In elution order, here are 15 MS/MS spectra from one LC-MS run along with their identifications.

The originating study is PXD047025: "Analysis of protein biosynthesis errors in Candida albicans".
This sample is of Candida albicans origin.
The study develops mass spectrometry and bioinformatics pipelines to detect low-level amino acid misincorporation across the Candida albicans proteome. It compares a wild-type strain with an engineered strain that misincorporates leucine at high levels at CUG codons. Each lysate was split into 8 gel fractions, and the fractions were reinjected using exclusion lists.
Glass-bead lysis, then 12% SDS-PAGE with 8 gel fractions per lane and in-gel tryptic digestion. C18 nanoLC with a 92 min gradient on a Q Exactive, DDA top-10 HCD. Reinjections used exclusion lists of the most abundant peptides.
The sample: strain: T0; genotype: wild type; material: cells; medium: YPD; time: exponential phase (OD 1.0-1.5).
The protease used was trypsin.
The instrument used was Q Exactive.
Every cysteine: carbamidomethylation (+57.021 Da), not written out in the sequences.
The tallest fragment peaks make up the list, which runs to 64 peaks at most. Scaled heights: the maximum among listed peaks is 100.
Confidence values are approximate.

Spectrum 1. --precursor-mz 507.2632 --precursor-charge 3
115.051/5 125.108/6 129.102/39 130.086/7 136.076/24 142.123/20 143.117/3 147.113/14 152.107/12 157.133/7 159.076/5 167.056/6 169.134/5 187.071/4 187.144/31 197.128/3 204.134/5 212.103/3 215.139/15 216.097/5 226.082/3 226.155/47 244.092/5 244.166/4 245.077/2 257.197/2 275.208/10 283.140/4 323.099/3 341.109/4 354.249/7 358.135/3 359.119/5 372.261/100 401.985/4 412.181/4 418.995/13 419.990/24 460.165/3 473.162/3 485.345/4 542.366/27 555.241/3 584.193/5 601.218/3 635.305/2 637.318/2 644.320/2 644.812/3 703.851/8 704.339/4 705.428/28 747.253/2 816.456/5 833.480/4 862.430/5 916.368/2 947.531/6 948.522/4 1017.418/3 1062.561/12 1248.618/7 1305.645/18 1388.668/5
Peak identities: 147.113 = y1, 275.208 = y2, 372.261 = y3, 485.345 = y4, 542.366 = y5, 705.428 = y6, 833.480 = y7, 947.531 = y8, 1062.561 = y9, 1248.618 = y11, 1305.645 = y12, 703.851 = y13^2, 215.139 = b2, 129.102 = y1-H2O, 130.086 = y1-NH3, 257.197 = y2-H2O, 354.249 = y3-H2O, 816.456 = y7-NH3, 644.320 = y12-H2O^2, 644.812 = y12-NH3^2, 197.128 = b2-H2O, 555.241 = b6-H2O, 1017.418 = b10-H2O, 187.144 = a2, 244.166 = a3, 115.051 = internal GG, 159.076 = internal TG, 187.071 = internal GE, 216.097 = internal TGG, 226.082 = internal GGE-H2O, 226.155 = internal PK, 244.092 = internal GGE, 245.077 = internal ED, 341.109 = internal EDN-H2O, 358.135 = internal DNQ, 359.119 = internal EDN, 136.076 = Imm-Y
Possible identities:
- LTGGEDNQYGIPKK: almost certain
Mods: none
Protein: Small ribosomal subunit protein RACK1 (ASC1, P83774)

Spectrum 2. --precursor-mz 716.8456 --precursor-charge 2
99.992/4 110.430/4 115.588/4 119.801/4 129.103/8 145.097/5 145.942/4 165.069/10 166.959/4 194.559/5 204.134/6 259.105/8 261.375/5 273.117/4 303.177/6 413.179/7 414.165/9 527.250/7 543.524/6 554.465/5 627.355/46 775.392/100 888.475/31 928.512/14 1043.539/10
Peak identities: 303.177 = y2, 627.355 = y5, 928.512 = y8, 1043.539 = y9
Possible identities:
- M(ox)QNDSTLPINQR: highly likely
Mods: oxidation on M1
Protein: Mitochondrial thiamine pyrophosphate carrier 1 (CAALFM_C603390WA, A0A1D8PQ62)

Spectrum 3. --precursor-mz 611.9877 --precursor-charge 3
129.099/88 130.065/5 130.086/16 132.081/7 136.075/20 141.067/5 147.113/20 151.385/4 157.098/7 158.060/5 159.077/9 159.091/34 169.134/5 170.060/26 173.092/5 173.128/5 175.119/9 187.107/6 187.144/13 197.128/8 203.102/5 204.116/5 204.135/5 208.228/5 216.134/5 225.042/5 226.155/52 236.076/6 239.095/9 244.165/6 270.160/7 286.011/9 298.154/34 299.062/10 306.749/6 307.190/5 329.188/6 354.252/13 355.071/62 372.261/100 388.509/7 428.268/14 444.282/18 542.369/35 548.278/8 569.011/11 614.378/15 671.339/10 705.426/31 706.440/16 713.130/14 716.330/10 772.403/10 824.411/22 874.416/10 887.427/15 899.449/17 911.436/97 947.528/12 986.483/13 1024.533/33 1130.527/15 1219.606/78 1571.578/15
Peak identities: 147.113 = y1, 372.261 = y3, 542.369 = y5, 705.426 = y6, 947.528 = y8, 428.268 = b3, 772.403 = b7, 887.427 = b8, 130.086 = y1-NH3, 354.252 = y3-H2O, 298.154 = b2-NH3, 136.075 = Imm-Y, 159.091 = Imm-W
Possible identities:
- WKLTGGEDNQYGIPKK: highly likely
Mods: none
Protein: Small ribosomal subunit protein RACK1 (ASC1, P83774)

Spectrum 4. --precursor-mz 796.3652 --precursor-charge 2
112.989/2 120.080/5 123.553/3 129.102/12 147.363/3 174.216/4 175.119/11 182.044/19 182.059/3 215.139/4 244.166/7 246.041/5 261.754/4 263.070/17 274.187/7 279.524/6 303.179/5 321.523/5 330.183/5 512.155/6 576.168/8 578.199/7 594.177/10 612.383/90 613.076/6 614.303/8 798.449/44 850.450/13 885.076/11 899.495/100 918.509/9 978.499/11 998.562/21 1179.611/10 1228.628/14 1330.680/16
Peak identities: 175.119 = y1, 303.179 = y2, 612.383 = y5, 798.449 = y7, 899.495 = y8, 998.562 = y9, 1228.628 = y11, 263.070 = b2, 594.177 = b5
Possible identities:
- DM(ox)TDDVTGEPLVQR: almost certain
Mods: oxidation on M2
Protein: Adenylate kinase (ADK1, Q5A4Q1)

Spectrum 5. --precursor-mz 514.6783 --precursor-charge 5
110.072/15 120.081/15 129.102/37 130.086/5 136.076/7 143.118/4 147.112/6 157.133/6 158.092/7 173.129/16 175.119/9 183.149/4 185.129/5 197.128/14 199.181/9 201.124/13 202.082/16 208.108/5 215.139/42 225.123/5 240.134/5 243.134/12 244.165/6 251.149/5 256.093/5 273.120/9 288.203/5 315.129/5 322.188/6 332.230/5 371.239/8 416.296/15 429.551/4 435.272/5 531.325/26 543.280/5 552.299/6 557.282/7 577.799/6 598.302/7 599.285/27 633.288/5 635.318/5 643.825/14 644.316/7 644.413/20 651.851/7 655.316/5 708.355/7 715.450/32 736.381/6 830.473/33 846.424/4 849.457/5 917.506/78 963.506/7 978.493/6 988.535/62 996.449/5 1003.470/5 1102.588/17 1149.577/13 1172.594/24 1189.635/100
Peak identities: 147.112 = y1, 332.230 = y3, 197.128 = y5^3, 963.506 = y9, 1149.577 = y11, 643.825 = y12^2, 429.551 = y12^3, 251.149 = b4^2, 129.102 = y1-H2O, 130.086 = y1-NH3, 635.318 = y12-NH3^2, 208.108 = b2-H2O, 598.302 = b5-H2O, 599.285 = b5-NH3, 110.072 = Imm-H, 120.081 = Imm-F
Possible identities:
- QPKFDLGSLLALHGEGSTEEKGKK: highly likely
Mods: none
Protein: Small ribosomal subunit protein eS1 (RPS1, P40910)

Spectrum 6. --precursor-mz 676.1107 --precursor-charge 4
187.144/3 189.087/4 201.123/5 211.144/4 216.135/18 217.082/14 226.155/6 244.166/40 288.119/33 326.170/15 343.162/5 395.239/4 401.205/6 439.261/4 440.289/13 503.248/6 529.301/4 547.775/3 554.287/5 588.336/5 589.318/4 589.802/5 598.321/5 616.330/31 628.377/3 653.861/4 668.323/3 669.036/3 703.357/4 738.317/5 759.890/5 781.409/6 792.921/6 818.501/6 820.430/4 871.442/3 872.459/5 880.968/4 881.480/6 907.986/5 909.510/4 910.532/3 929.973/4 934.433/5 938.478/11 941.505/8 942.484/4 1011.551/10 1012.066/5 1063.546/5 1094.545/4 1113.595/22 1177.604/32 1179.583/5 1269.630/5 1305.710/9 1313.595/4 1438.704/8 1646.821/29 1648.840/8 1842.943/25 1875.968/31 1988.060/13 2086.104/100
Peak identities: 244.166 = y2, 440.289 = y4, 818.501 = y7, 1177.604 = y10, 1305.710 = y11, 880.968 = y15^2, 1875.968 = y16, 938.478 = y16^2, 2086.104 = y18, 216.135 = b2, 503.248 = b5, 616.330 = b6, 941.505 = b9, 942.484 = b17^2, 226.155 = y2-H2O, 872.459 = y15-NH3^2, 929.973 = y16-NH3^2, 598.321 = b6-H2O, 1269.630 = b23-NH3^2, 588.336 = a6, 189.087 = internal SE-CO, 211.144 = internal LP, 217.082 = internal SE, 288.119 = internal SEA, 326.170 = internal PLD, 343.162 = internal LDN, 401.205 = internal SEAL, 554.287 = internal PLDLD, 668.323 = internal PLDLDN
Possible identities:
- SKSEALPLDLDNIKPM(ox)DHLQPVPK: highly likely
Mods: oxidation on M16
Protein: Respiratory growth induced protein 1 (RGI1, Q59KG2)

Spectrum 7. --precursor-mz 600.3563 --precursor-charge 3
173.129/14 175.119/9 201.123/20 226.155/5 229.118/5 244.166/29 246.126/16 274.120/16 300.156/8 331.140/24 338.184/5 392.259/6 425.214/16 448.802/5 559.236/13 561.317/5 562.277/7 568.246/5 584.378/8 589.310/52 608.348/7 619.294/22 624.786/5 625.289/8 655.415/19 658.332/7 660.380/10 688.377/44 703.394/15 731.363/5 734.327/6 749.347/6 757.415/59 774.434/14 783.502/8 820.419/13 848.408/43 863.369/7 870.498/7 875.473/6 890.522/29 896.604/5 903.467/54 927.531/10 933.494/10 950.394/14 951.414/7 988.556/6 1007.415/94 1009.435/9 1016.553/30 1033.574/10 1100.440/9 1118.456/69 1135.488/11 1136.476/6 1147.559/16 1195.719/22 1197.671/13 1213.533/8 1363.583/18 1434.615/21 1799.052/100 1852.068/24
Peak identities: 244.166 = y2, 584.378 = y6, 655.415 = y7, 783.502 = y8, 392.259 = y8^2, 896.604 = y9, 448.802 = y9^2, 703.394 = b7, 774.434 = b8, 903.467 = b9, 1016.553 = b10, 608.348 = b12^2, 226.155 = y2-H2O, 1197.671 = b12-H2O, 875.473 = a9, 988.556 = a10, 1799.052 = parent
Possible identities:
- AGRGFTLAELKAVGIAPK: highly likely
Mods: none
Protein: Large ribosomal subunit protein eL13 (RPL13, O59931)

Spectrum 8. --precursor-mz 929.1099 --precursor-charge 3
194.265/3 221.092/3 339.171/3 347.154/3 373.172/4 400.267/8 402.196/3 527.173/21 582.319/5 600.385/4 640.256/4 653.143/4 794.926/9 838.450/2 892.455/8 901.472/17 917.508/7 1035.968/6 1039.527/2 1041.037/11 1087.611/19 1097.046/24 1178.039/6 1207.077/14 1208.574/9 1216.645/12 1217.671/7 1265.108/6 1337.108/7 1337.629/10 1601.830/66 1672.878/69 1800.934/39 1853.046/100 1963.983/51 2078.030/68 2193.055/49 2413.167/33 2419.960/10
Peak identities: 1601.830 = y13, 1672.878 = y14, 1800.934 = y15, 1963.983 = y16, 2078.030 = y17, 1039.527 = y17^2, 2193.055 = y18, 1097.046 = y18^2, 2413.167 = y20, 1207.077 = y20^2, 373.172 = b4, 892.455 = y15-NH3^2, 221.092 = internal GY
Possible identities:
- LGSDGYDNYQAPVNEQGEQLYLRR: highly likely
Mods: none
Protein: Hydroxyacyl-thioester dehydratase (CAALFM_C403200CA, A0A1D8PLR8)

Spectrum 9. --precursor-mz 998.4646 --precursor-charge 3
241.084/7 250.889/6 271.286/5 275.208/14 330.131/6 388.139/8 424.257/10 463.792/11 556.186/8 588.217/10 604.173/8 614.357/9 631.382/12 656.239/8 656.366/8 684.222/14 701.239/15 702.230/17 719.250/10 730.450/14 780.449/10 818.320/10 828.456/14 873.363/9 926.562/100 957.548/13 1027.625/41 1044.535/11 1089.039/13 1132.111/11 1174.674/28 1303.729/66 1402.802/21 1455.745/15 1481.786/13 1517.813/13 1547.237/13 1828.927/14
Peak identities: 275.208 = y2, 631.382 = y5, 730.450 = y6, 926.562 = y8, 463.792 = y8^2, 1027.625 = y9, 1174.674 = y10, 1303.729 = y11, 1402.802 = y12, 1517.813 = y13, 719.250 = b7, 818.320 = b8, 614.357 = y5-NH3, 1828.927 = y16-H2O, 701.239 = b7-H2O, 702.230 = b7-NH3, 330.131 = internal AEE, 388.139 = internal EEE, 424.257 = internal PVVQ
Possible identities:
- STGDDNEVAEEEEADVEFTPVVQLDKK: highly likely
Mods: none
Protein: Ran GTPase-binding protein (YRB1, A0A1D8PRQ3)

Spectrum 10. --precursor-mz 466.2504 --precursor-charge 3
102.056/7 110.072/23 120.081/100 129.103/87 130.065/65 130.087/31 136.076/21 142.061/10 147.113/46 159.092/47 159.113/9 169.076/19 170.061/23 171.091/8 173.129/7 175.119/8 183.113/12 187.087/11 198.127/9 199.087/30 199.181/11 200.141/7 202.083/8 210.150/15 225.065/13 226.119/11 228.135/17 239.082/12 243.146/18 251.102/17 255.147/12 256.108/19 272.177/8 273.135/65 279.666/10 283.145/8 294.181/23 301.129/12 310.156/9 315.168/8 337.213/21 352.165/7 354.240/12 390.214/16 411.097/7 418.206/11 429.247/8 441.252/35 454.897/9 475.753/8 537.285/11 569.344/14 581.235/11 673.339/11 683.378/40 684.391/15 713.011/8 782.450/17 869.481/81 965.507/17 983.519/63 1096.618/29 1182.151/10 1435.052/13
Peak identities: 147.113 = y1, 294.181 = y2, 441.252 = y3, 569.344 = y4, 683.378 = y5, 782.450 = y6, 869.481 = y7, 983.519 = y8, 1096.618 = y9, 301.129 = b2, 129.103 = y1-H2O, 130.087 = y1-NH3, 965.507 = y8-H2O, 273.135 = a2, 200.141 = internal LN-CO, 202.083 = internal NS, 228.135 = internal LN, 243.146 = internal NK, 315.168 = internal LNS, 390.214 = internal NKF, 429.247 = internal SVNK, 537.285 = internal NKFF, 120.081 = Imm-F, 159.092 = Imm-W
Possible identities:
- NWLNSVNKFFK: almost certain
Mods: none
Protein: Mam33p (MAM33, A0A1D8PRG4)

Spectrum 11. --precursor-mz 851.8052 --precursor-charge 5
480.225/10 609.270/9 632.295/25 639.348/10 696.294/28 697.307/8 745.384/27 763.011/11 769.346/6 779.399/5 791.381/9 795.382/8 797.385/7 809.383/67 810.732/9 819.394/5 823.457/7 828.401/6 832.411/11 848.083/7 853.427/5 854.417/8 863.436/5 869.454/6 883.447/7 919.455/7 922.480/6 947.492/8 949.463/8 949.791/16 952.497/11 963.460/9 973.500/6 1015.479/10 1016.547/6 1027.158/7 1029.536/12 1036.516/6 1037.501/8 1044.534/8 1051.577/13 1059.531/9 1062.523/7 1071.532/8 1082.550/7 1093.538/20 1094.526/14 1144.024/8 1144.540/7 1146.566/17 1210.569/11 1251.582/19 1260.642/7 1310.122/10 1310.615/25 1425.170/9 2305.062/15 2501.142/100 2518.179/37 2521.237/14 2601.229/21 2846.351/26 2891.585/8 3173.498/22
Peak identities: 480.225 = y4, 609.270 = y5, 696.294 = y6, 809.383 = y7, 922.480 = y8, 1036.516 = y10, 1093.538 = y11, 1310.615 = y13, 819.394 = y16^2, 919.455 = y18^2, 2305.062 = b19, 2846.351 = b24, 949.463 = b24^3, 745.384 = y7-CH4SO, 791.381 = y7-H2O, 1029.536 = y11-CH4SO, 697.307 = b6-H2O, 1144.024 = b19-H2O^2, 2501.142 = b21-H2O, 1251.582 = b21-NH3^2, 2601.229 = b22-NH3, 949.791 = b24^3 iso1
Possible identities:
- NKIDEDQEM(ox)RRDEILNDSSLTVLDVGCGGGILSESM(ox)AR: highly likely
Mods: oxidation on M9 and oxidation on M36
Protein: Ubiquinone biosynthesis O-methyltransferase, mitochondrial (COQ3, O93995)

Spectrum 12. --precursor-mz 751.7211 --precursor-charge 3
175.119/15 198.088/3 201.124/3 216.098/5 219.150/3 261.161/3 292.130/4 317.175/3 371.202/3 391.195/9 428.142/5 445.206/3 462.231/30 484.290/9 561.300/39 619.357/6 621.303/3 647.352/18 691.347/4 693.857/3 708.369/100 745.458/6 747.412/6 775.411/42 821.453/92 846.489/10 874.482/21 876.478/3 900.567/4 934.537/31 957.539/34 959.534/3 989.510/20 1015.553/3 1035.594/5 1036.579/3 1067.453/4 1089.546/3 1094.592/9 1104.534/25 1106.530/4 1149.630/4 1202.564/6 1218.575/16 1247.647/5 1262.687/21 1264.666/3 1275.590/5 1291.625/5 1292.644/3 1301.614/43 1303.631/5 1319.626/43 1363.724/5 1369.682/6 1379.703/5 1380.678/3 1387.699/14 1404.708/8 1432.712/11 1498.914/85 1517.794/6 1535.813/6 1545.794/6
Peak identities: 175.119 = y1, 391.195 = y3, 462.231 = y4, 561.300 = y5, 708.369 = y6, 821.453 = y7, 934.537 = y8, 1035.594 = y9, 1149.630 = y10, 1264.666 = y11, 371.202 = b3, 484.290 = b4, 647.352 = b5, 775.411 = b6, 874.482 = b7, 989.510 = b8, 1104.534 = b9, 1218.575 = b10, 1319.626 = b11, 1432.712 = b12, 1545.794 = b13, 445.206 = y4-NH3, 691.347 = y6-NH3, 1301.614 = b11-H2O, 619.357 = a5, 747.412 = a6, 846.489 = a7, 1291.625 = a11, 1404.708 = a12, 1517.794 = a13, 198.088 = internal NT-H2O, 216.098 = internal NT, 261.161 = internal LF, 292.130 = internal YQ
Possible identities:
- VRDIYQVDDNTLLFVATDR: almost certain
Mods: none

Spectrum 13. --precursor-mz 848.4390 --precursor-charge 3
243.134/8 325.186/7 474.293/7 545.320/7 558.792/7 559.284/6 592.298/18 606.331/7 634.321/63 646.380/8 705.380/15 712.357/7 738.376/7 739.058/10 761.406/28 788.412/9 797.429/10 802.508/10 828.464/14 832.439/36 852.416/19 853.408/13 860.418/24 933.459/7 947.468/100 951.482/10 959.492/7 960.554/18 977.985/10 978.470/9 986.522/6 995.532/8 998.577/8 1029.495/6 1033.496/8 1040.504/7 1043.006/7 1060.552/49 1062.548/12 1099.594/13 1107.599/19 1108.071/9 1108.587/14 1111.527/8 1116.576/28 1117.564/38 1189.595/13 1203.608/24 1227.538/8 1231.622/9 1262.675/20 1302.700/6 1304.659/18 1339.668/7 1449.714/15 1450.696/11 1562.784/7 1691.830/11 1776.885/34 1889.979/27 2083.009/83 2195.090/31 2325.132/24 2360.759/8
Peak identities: 1116.576 = y9, 558.792 = y9^2, 1203.608 = y10, 1304.659 = y11, 788.412 = y14^2, 1776.885 = y16, 1889.979 = y17, 951.482 = b9-NH3
Possible identities:
- LTDPQVINSTGLTSPDEIMDKLR: highly likely
Mods: none
Protein: hydroxyacylglutathione hydrolase (GLO2, A0A1D8PID4)
Probably co-isolated: KDQYVPEVSALDLSHTNGQLEIDADTADLVK/4 at m/z 846.93, with 474.293 = y4, 634.321 = b5, 646.380 = y6, 761.406 = y7, 832.439 = y8, 860.418 = b7, 947.468 = y9, 959.492 = b8, 1060.552 = y10, 1117.564 = b10, 1189.595 = y11, 2083.009 = b19

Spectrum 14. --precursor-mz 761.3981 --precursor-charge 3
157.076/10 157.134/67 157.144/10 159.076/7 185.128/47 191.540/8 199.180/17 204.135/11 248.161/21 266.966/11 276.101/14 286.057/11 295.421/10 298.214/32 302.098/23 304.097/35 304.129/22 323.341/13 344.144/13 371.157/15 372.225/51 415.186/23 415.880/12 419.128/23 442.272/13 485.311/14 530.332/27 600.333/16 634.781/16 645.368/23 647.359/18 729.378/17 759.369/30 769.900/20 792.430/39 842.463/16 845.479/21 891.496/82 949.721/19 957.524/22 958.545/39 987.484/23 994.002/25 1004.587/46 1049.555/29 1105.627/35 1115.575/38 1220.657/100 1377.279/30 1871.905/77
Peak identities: 248.161 = y2, 759.369 = y6, 987.484 = y8, 1115.575 = y9, 729.378 = y12^2, 1871.905 = y16, 1049.555 = y18^2, 185.128 = b2, 298.214 = b3, 157.134 = a2, 302.098 = internal DDA, 344.144 = internal LDD, 415.186 = internal LDDA
Possible identities:
- AILLDDAIDNLKLDGQYYTK: highly likely
Mods: none
Protein: 5'-(N(7)-methyl 5'-triphosphoguanosine)-(mRNA) diphosphatase (CAALFM_C701190WA, A0A1D8PQS6)

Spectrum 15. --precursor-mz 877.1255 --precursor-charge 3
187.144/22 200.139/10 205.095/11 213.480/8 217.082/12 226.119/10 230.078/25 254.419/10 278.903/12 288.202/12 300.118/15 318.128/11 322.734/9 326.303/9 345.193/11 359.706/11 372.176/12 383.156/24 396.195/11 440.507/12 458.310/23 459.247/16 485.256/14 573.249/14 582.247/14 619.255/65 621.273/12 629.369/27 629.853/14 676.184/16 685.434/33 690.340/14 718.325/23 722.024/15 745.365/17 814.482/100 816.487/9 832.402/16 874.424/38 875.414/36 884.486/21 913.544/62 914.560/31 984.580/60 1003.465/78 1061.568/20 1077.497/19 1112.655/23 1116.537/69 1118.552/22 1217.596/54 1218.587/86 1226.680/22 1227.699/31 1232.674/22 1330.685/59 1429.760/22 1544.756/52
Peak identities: 288.202 = y2, 458.310 = y4, 685.434 = y6, 814.482 = y7, 913.544 = y8, 984.580 = y9, 1112.655 = y10, 1226.680 = y11, 230.078 = b2, 1077.497 = b9
Possible identities:
- DNISKEFENVNLNQAVENLGLIR: highly likely
Mods: none
Protein: precorrin-2 dehydrogenase (MET8, Q5ADR1)
Probably co-isolated: TDTTYPAGFMDVITLEATNEHFR/3 at m/z 877.08, with 217.082 = b2, 318.128 = b3, 459.247 = y3, 1003.465 = y8, 1116.537 = y9, 1217.596 = y10